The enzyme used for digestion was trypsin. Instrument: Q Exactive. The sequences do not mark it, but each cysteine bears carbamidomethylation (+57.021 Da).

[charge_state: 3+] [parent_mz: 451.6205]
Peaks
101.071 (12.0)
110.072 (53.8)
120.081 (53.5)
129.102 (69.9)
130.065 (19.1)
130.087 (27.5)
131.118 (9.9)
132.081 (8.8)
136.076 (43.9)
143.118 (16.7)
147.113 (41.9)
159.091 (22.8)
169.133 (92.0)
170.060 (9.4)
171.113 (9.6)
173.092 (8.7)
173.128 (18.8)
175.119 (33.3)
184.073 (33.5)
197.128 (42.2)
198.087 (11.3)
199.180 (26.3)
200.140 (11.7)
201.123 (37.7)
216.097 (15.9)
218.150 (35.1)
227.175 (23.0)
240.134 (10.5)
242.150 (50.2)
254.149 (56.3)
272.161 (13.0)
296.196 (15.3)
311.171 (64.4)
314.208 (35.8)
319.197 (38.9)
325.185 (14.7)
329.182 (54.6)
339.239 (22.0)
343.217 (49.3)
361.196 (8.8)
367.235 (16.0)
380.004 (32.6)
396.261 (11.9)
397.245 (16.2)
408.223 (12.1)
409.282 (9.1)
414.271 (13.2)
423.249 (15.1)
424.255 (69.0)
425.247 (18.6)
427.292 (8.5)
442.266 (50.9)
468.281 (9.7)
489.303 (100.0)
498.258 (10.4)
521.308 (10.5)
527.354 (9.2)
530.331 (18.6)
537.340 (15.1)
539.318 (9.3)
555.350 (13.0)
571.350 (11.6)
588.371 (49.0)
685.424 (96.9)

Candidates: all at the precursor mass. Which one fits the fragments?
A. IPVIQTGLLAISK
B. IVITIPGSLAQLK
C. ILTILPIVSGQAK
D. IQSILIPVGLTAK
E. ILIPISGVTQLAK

Candidate D: IQSILIPVGLTAK.

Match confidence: confident, 99%
Assignments:
mz,ion
101.071,Imm-Q
129.102,y(1)-H2O
130.087,y(1)-NH3
143.118,int(GL-CO)
147.113,y(1)
169.133,int(PV-CO)
171.113,int(GL)
173.092,int(TA)
197.128,int(PV)
198.087,int(QS-H2O)
199.180,int(IL-CO)
200.140,y(2)-H2O
201.123,y(2)-NH3
216.097,int(QS)
218.150,y(2)
227.175,int(IL)
242.150,b(2)
254.149,int(PVG)
272.161,int(GLT)
296.196,int(SIL-H2O)
311.171,b(3)-H2O
314.208,int(SIL)
319.197,y(3)
329.182,b(3)
343.217,y(7)++
367.235,int(IPVG)
414.271,y(4)-H2O
424.255,b(4)-H2O
427.292,int(SILI)
442.266,b(4)
468.281,int(PVGLT)
489.303,y(5)
527.354,a(5)
537.340,b(5)-H2O
539.318,int(PVGLTA)
555.350,b(5)
571.350,y(6)-NH3
588.371,y(6)
685.424,y(7)